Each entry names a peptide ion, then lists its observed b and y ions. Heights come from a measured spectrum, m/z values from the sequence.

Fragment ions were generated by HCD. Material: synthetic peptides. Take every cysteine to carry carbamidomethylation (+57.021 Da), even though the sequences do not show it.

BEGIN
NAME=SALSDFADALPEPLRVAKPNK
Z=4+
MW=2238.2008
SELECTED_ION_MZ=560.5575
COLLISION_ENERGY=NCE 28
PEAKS
131.081 ... 8 = y2++, 147.113 ... 1 = y1+, 159.076 ... 7 = b2+, 261.156 ... 1 = y2+, 272.160 ... 3 = b3+, 358.208 ... 3 = y3+, 359.193 ... 1 = b4+, 416.919 ... 15 = y11+++,
454.614 ... 2 = y12+++, 474.219 ... 2 = b5+, 486.303 ... 1 = y4+, 511.827 ... 5 = y9++, 576.348 ... 2 = y10++, 589.337 ... 1 = y16+++, 621.288 ... 3 = b6+, 624.875 ... 100 = y11++,
627.679 ... 1 = y17+++, 628.007 ... 1 = b18+++, 656.690 ... 1 = y18+++, 681.417 ... 9 = y12++, 692.325 ... 2 = b7+, 694.385 ... 3 = y19+++, 716.935 ... 8 = y13++, 774.449 ... 12 = y14++,
807.352 ... 6 = b8+, 809.967 ... 7 = y15++, 878.389 ... 8 = b9+, 883.502 ... 2 = y16++, 941.015 ... 2 = y17++, 941.507 ... 2 = b18++, 984.531 ... 1 = y18++, 991.473 ... 1 = b10+,
1022.647 ... 1 = y9+
END

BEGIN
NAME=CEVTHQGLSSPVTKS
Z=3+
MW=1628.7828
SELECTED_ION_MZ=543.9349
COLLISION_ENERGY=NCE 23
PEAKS
106.050 ... 36 = y1+, 234.145 ... 16 = y2+, 266.160 ... 31 = y5++, 290.081 ... 37 = b2+, 309.676 ... 11 = y6++, 335.193 ... 21 = y3+, 353.193 ... 12 = y7++, 378.161 ... 41 = b6++,
389.149 ... 11 = b3+, 406.671 ... 29 = b7++, 434.261 ... 10 = y4+, 463.213 ... 31 = b8++, 502.275 ... 16 = y10++, 506.729 ... 26 = b9++, 531.314 ... 48 = y5+, 550.245 ... 20 = b10++,
598.772 ... 11 = b11++, 618.346 ... 33 = y6+, 621.328 ... 48 = y12++, 627.255 ... 16 = b5+, 648.306 ... 31 = b12++, 670.862 ... 100 = y13++, 698.830 ... 20 = b13++, 705.378 ... 68 = y7+,
735.383 ... 15 = y14++, 762.877 ... 21 = b14++, 875.483 ... 22 = y9+
END

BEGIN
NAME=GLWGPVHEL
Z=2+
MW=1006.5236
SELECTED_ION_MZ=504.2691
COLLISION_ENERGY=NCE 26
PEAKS
132.102 ... 2 = y1+, 171.113 ... 16 = b2+, 261.145 ... 1 = y2+, 297.666 ... 5 = y5++, 357.192 ... 10 = b3+, 398.203 ... 24 = y3+, 414.214 ... 15 = b4+, 419.216 ... 70 = y7++,
438.722 ... 1 = b8++, 475.758 ... 1 = y8++, 497.272 ... 2 = y4+, 594.325 ... 45 = y5+, 651.346 ... 100 = y6+, 747.394 ... 1 = b7+, 837.425 ... 60 = y7+, 876.436 ... 1 = b8+
END

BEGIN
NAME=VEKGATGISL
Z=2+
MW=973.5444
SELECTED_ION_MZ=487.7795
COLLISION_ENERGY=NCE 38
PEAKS
132.102 ... 74 = y1+, 219.134 ... 100 = y2+, 229.118 ... 13 = b2+, 243.140 ... 1 = b5++, 322.174 ... 1 = b7++, 357.213 ... 2 = b3+, 414.235 ... 6 = b4+, 422.232 ... 1 = b9++,
485.272 ... 9 = b5+, 561.324 ... 1 = y6+, 586.320 ... 3 = b6+, 643.341 ... 22 = b7+, 746.441 ... 5 = y8+, 756.425 ... 7 = b8+, 843.457 ... 2 = b9+, 875.483 ... 2 = y9+
END

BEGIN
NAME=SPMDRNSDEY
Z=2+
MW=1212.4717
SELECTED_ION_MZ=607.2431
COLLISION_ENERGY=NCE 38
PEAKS
182.081 ... 76 = y1+, 185.092 ... 29 = b2+, 311.124 ... 2 = y2+, 316.133 ... 2 = b3+, 351.155 ... 5 = b6++, 394.671 ... 2 = b7++, 431.159 ... 4 = b4+, 452.185 ... 8 = b8++,
516.706 ... 2 = b9++, 563.727 ... 7 = y9++, 587.261 ... 10 = b5+, 701.304 ... 12 = b6+, 783.327 ... 19 = y6+, 788.336 ... 7 = b7+, 898.354 ... 37 = y7+, 903.362 ... 100 = b8+,
1029.394 ... 69 = y8+, 1032.405 ... 22 = b9+, 1126.447 ... 9 = y9+
END

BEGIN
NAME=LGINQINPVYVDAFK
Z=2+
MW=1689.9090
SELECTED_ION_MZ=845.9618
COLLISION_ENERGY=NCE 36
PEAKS
147.113 ... 49 = y1+, 171.113 ... 54 = b2+, 284.197 ... 33 = b3+, 294.181 ... 61 = y2+, 365.218 ... 65 = y3+, 398.240 ... 43 = b4+, 469.753 ... 3 = y8++, 480.245 ... 100 = y4+,
526.298 ... 33 = b5+, 579.314 ... 67 = y5+, 583.316 ... 1 = y10++, 639.382 ... 5 = b6+, 742.377 ... 65 = y6+, 753.425 ... 3 = b7+, 841.445 ... 8 = y7+, 938.498 ... 64 = y8+,
1052.541 ... 30 = y9+, 1165.625 ... 9 = y10+
END

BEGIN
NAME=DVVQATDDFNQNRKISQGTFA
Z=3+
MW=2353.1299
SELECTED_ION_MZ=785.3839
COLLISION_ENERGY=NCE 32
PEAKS
215.103 ... 100 = b2+, 237.123 ... 19 = y2+, 314.171 ... 29 = b3+, 442.230 ... 8 = b4+, 610.283 ... 8 = y6+, 755.892 ... 15 = y13++, 813.405 ... 19 = y14++, 851.462 ... 8 = y8+,
870.919 ... 22 = y15++, 872.934 ... 10 = b15++, 921.442 ... 58 = y16++, 956.961 ... 91 = y17++, 1020.990 ... 36 = y18++, 1070.525 ... 26 = y19++
END

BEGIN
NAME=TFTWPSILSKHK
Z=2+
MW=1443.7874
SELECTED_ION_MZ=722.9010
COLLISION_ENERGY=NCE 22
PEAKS
147.113 ... 9 = y1+, 249.123 ... 15 = b2+, 284.172 ... 8 = y2+, 350.171 ... 17 = b3+, 455.279 ... 5 = y8++, 499.299 ... 6 = y4+, 536.250 ... 9 = b4+, 548.319 ... 16 = y9++,
598.843 ... 45 = y10++, 649.848 ... 4 = b11++, 672.377 ... 7 = y11++, 720.335 ... 4 = b6+, 812.499 ... 6 = y7+, 909.552 ... 100 = y8+, 1095.631 ... 11 = y9+, 1161.630 ... 4 = b10+,
1196.679 ... 17 = y10+
END